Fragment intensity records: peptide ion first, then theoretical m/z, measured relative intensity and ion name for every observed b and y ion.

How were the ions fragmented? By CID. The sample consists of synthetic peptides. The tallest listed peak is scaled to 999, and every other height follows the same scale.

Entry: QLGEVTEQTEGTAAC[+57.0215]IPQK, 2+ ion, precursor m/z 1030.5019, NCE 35
- 966.473	999 <y18++>
- 372.224	663 <y3>
- 945.482	660 <y9>
- 986.479	622 <b9>
- 1688.780	464 <b16>
- 787.413	367 <y7>
- 716.376	355 <y6>
- 1175.573	302 <y11>
- 645.339	275 <y5>
- 1303.631	252 <y12>
- 1533.721	247 <y14>
- 888.461	190 <y8>
- 1074.525	169 <y10>
- 485.308	168 <y4>
- 885.431	161 <b8>
- 1432.674	150 <y13>
- 1415.665	149 <b14>
- 1273.591	141 <b12>
- 1115.521	138 <b10>
- 757.373	126 <b7>
- 1344.628	109 <b13>
- 909.931	102 <y17++>
- 628.330	82 <b6>
- 1575.696	77 <b15>
- 473.245	73 <y9++>
- 428.214	69 <b4>
- 881.420	67 <y16++>
- 1632.790	63 <y15>
- 767.364	63 <y14++>
- 652.319	54 <y12++>
- 588.290	48 <y11++>
- 1913.891	37 <b18>
- 1818.854	37 <y17>
- 527.282	30 <b5>
- 816.898	21 <y15++>
- 1172.543	13 <b11>

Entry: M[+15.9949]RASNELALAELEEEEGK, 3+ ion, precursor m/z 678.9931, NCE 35
- 916.423	999 <b16++>
- 601.795	965 <b11++>
- 658.337	840 <b12++>
- 787.380	520 <b14++>
- 787.383	520 <y14++>
- 501.755	477 <b9++>
- 720.305	447 <y6>
- 722.859	368 <b13++>
- 851.901	345 <b15++>
- 591.262	343 <y5>
- 833.389	337 <y7>
- 462.213	298 <b4>
- 462.219	298 <y4>
- 537.274	276 <b10++>
- 962.431	271 <y8>
- 944.468	205 <y17++>
- 944.933	205 <b17++>
- 573.780	190 <y10++>
- 889.420	185 <b8>
- 1033.468	175 <y9>
- 445.213	151 <b8++>
- 576.256	134 <b5>
- 705.298	119 <b6>
- 333.177	118 <y3>
- 1002.504	114 <b9>
- 204.134	102 <y2>
- 353.153	88 <b6++>
- 609.298	84 <y11++>
- 830.899	73 <y15++>
- 517.238	72 <y9++>
- 665.840	70 <y12++>
- 1146.552	48 <y10>
- 818.383	47 <b7>
- 1073.541	44 <b10>
- 417.198	43 <y7++>
- 375.181	41 <b3>
- 1217.590	36 <y11>
- 304.144	30 <b2>
- 1202.583	25 <b11>
- 866.418	17 <y16++>
- 360.656	4 <y6++>
- 296.135	2 <y5++>

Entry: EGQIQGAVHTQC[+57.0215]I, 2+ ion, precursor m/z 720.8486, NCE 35
- 885.425	999 <y8>
- 658.298	491 <y5>
- 655.301	478 <b12++>
- 1149.565	326 <b11>
- 1013.483	318 <y9>
- 757.366	248 <y6>
- 292.133	228 <y2>
- 783.400	175 <b8>
- 684.331	170 <b7>
- 556.273	149 <b5>
- 1126.567	121 <y10>
- 920.458	111 <b9>
- 828.403	109 <y7>
- 521.239	97 <y4>
- 315.130	97 <b3>
- 1021.506	85 <b10>
- 428.214	85 <b4>
- 563.787	82 <y10++>
- 613.294	78 <b6>
- 627.817	72 <y11++>
- 656.327	55 <y12++>
- 420.191	33 <y3>
- 575.286	22 <b11++>
- 443.216	21 <y8++>
- 511.257	13 <b10++>
- 379.187	8 <y6++>
- 1311.647	2 <y12>

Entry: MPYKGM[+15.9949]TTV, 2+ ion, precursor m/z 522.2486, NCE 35
- 456.728	999 <y8++>
- 463.709	554 <b8++>
- 912.450	450 <y8>
- 815.397	253 <y7>
- 229.101	128 <b2>
- 392.164	89 <b3>
- 724.316	74 <b6>
- 825.363	70 <b7>
- 408.202	60 <y7++>
- 652.333	60 <y6>
- 219.134	50 <y2>
- 926.411	48 <b8>
- 320.182	20 <y3>
- 362.661	18 <b6++>
- 413.185	13 <b7++>
- 467.217	12 <y4>
- 577.280	8 <b5>
- 326.670	3 <y6++>
- 289.144	1 <b5++>

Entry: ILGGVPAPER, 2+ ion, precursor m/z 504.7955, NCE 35
- 569.304	999 <y5>
- 440.287	652 <b5>
- 782.416	243 <y8>
- 227.175	58 <b2>
- 401.214	15 <y3>
- 725.394	15 <y7>
- 668.373	14 <y6>
- 608.377	13 <b7>
- 341.218	13 <b4>
- 448.253	12 <y9++>
- 285.156	8 <y5++>
- 284.197	7 <b3>
- 472.251	7 <y4>
- 895.500	6 <y9>
- 537.340	4 <b6>
- 834.472	4 <b9>
- 391.711	3 <y8++>
- 175.119	2 <y1>
- 304.162	1 <y2>
- 363.201	1 <y7++>
- 334.690	1 <y6++>
- 705.429	1 <b8>

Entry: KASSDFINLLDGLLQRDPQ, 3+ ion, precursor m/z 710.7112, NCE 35
- 944.002	999 <b17++>
- 886.489	320 <b16++>
- 687.867	142 <b13++>
- 808.438	139 <b15++>
- 643.316	131 <y5>
- 691.375	127 <y12++>
- 744.409	116 <b14++>
- 515.257	99 <y4>
- 756.400	66 <y6>
- 244.129	58 <y2>
- 992.529	45 <b18++>
- 631.325	38 <b12++>
- 359.156	32 <y3>
- 245.119	26 <b5++>
- 926.505	15 <y8>
- 602.814	15 <b11++>
- 976.510	14 <b9>
- 749.383	14 <b7>
- 1204.621	14 <b11>
- 488.759	13 <b9++>
- 489.230	13 <b5>
- 378.704	12 <y6++>
- 636.299	12 <b6>
- 1041.532	11 <y9>
- 1089.594	10 <b10>
- 1374.726	9 <b13>
- 545.301	9 <b10++>
- 1261.642	9 <b12>
- 1001.516	8 <y18++>
- 463.756	7 <y8++>
- 577.812	7 <y10++>
- 863.426	7 <b8>
- 869.484	6 <y7>
- 922.481	4 <y16++>
- 521.270	3 <y9++>
- 1487.810	3 <b14>
- 432.217	3 <b8++>
- 634.354	3 <y11++>
- 435.246	2 <y7++>
- 374.203	2 <b4>
- 1154.616	2 <y10>
- 322.162	2 <y5++>
- 258.132	1 <y4++>
- 1267.700	1 <y11>
- 200.139	1 <b2>
- 375.195	1 <b7++>
- 1381.743	1 <y12>
- 287.171	1 <b3>

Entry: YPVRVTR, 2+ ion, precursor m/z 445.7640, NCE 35
- 364.232	999 <y6++>
- 716.409	927 <b6>
- 175.119	878 <y1>
- 375.235	539 <y3>
- 266.172	215 <y4++>
- 276.167	195 <y2>
- 261.123	186 <b2>
- 516.293	175 <b4>
- 315.706	152 <y5++>
- 630.405	139 <y5>
- 531.336	133 <y4>
- 615.361	133 <b5>
- 727.457	61 <y6>
- 360.192	54 <b3>
- 358.708	52 <b6++>
- 308.184	21 <b5++>

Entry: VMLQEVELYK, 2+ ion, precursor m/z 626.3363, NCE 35
- 1021.556	999 <y8>
- 511.282	869 <y8++>
- 908.472	624 <y7>
- 780.414	391 <y6>
- 231.116	245 <b2>
- 1105.560	227 <b9>
- 651.371	210 <y5>
- 552.303	199 <y4>
- 576.802	146 <y9++>
- 423.260	126 <y3>
- 344.200	113 <b3>
- 601.301	113 <b5>
- 942.496	113 <b8>
- 700.370	102 <b6>
- 472.259	96 <b4>
- 310.176	86 <y2>
- 829.412	79 <b7>
- 1152.597	50 <y9>
- 454.740	12 <y7++>
- 326.189	6 <y5++>

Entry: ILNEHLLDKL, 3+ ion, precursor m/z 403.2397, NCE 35
- 491.272	999 <y8++>
- 547.814	477 <y9++>
- 227.175	135 <b2>
- 538.809	72 <b9++>
- 375.224	65 <y3>
- 488.308	32 <y4>
- 434.250	32 <y7++>
- 369.729	28 <y6++>
- 607.320	22 <b5>
- 132.102	19 <y1>
- 601.392	17 <y5>
- 304.164	17 <b5++>
- 360.706	16 <b6++>
- 301.200	15 <y5++>
- 260.197	14 <y2>
- 738.451	11 <y6>
- 470.261	6 <b4>
- 341.218	5 <b3>
- 867.493	3 <y7>
- 720.404	3 <b6>
- 948.515	3 <b8>
- 833.488	3 <b7>
- 417.248	2 <b7++>
- 981.536	1 <y8>

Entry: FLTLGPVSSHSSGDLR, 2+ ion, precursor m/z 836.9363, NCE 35
- 1141.560	999 <y11>
- 1198.581	989 <y12>
- 1385.670	844 <b14>
- 706.860	797 <y14++>
- 945.438	495 <y9>
- 288.203	485 <y2>
- 656.336	419 <y13++>
- 599.794	392 <y12++>
- 858.406	281 <y8>
- 771.374	233 <y7>
- 571.283	192 <y11++>
- 634.315	186 <y6>
- 362.207	132 <b3>
- 1311.665	117 <y13>
- 1126.589	103 <b11>
- 1039.557	92 <b10>
- 763.402	87 <y15++>
- 1412.713	83 <y14>
- 547.283	80 <y5>
- 815.466	60 <b8>
- 532.313	59 <b5>
- 1044.507	52 <y10>
- 728.434	50 <b7>
- 1498.754	45 <b15>
- 460.251	42 <y4>
- 261.160	40 <b2>
- 1213.621	36 <b12>
- 902.498	25 <b9>
- 1270.643	22 <b13>
- 475.292	21 <b4>
- 403.230	18 <y3>
- 473.223	15 <y9++>
- 629.366	13 <b6>
- 635.825	13 <b13++>
- 693.338	10 <b14++>
- 522.757	5 <y10++>
- 520.282	3 <b10++>
- 1525.797	1 <y15>

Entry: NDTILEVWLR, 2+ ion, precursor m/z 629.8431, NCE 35
- 815.477	999 <y6>
- 702.393	460 <y5>
- 474.282	433 <y3>
- 573.351	289 <y4>
- 928.561	273 <y7>
- 785.404	208 <b7>
- 1029.609	196 <y8>
- 557.293	177 <b5>
- 444.209	166 <b4>
- 288.203	150 <y2>
- 686.336	132 <b6>
- 230.077	131 <b2>
- 971.483	108 <b8>
- 331.125	107 <b3>
- 1084.567	100 <b9>
- 515.308	24 <y8++>
- 408.242	15 <y6++>
- 464.784	5 <y7++>
- 1144.636	5 <y9>

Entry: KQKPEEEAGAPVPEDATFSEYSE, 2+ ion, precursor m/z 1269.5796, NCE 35
- 1068.532	999 <b10>
- 1470.627	604 <y13>
- 1605.776	380 <b15>
- 1152.537	317 <b21++>
- 1274.506	276 <y11>
- 1196.053	241 <b22++>
- 940.473	215 <b8>
- 1071.005	199 <b20++>
- 997.495	150 <b9>
- 1490.749	133 <b14>
- 1598.686	127 <y15>
- 869.436	120 <b7>
- 962.968	114 <b18++>
- 1676.813	102 <b16>
- 1541.664	91 <y14>
- 933.384	89 <y8>
- 1669.723	81 <y16>
- 1205.532	78 <y22++>
- 1777.860	64 <b17>
- 1924.929	56 <b18>
- 1006.484	56 <b19++>
- 740.394	53 <b6>
- 1165.585	45 <b11>
- 862.346	44 <y7>
- 681.357	43 <b13++>
- 761.299	34 <y6>
- 1048.411	31 <y9>
- 614.230	29 <y5>
- 611.351	29 <b5>
- 1177.453	24 <y10>
- 1798.765	22 <y17>
- 1373.574	22 <y12>
- 1361.706	20 <b13>
- 385.256	19 <b3>
- 889.434	19 <b17++>
- 527.198	18 <y4>
- 1141.503	18 <y21++>
- 1927.808	18 <y18>
- 398.156	9 <y3>
- 583.296	9 <b11++>
- 838.910	7 <b16++>
- 482.309	7 <b4>
- 803.391	6 <b15++>
- 1264.653	1 <b12>